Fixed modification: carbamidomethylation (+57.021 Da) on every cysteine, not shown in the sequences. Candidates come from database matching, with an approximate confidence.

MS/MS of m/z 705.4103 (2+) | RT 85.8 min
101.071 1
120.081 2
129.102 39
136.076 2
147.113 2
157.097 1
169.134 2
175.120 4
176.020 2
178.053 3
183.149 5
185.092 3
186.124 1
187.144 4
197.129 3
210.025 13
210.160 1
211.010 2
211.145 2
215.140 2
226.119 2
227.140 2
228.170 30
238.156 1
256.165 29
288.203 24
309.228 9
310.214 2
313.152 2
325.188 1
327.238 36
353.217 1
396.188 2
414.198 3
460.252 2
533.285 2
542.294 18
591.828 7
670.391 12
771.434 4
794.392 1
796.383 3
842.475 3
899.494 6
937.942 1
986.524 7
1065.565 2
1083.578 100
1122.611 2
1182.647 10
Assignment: VKVPSGATPIGDLR
How sure: 99%
Theoretical neutral mass: 1408.8038 Da
Intensity explained: 71%
Precursor neutral mass: 1408.806 Da
Order not fixed by the main ion series: V1-K2, P9-I10, G11-D12
Peak assignments:
ion	m/z
int PS-CO	157.097
int VP-CO	169.134
y1	175.120
int PS	185.092
int VP	197.129
b2-H2O	210.160
b2-NH3	211.145
b2	228.170
y2	288.203
b3-H2O	309.228
b3-NH3	310.214
int PSGA	313.152
b3	327.238
int PSGAT	414.198
y4	460.252
y11-H2O^2+	533.285
y11^2+	542.294
y12^2+	591.828
y6	670.391
y7	771.434
y8	842.475
y9	899.494
y10	986.524
y11-H2O	1065.565
y11	1083.578
b12	1122.611
y12	1182.647

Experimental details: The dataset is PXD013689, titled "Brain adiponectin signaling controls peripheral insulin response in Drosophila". The sample was taken from Drosophila melanogaster. Recorded for this sample: material: whole larvae lysate; extract: anti-Myc immunoprecipitation. The peptides come from proteins digested with trypsin. Data acquired on Q Exactive.